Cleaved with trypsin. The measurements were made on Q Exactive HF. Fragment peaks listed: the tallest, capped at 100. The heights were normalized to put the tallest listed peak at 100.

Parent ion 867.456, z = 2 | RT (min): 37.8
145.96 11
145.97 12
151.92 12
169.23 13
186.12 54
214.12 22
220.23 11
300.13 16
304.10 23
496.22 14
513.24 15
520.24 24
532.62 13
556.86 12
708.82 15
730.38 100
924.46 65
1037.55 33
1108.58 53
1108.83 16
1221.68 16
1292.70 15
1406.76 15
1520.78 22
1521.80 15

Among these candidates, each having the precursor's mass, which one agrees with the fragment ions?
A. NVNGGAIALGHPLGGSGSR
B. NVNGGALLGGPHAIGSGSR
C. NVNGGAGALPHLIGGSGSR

The peptide is NVNGGAIALGHPLGGSGSR (A). b and y ions matched to peaks: 11 for A, 7 for B and 7 for C.

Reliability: firm
Peaks accounted for:
520.24,y6
730.38,y8
924.46,y10
1037.55,y11
1108.58,y12
1221.68,y13
1292.70,y14
1406.76,y16
1520.78,y17
214.12,b2
513.24,b6
496.22,b6-NH3
186.12,a2
300.13,int(NGGA)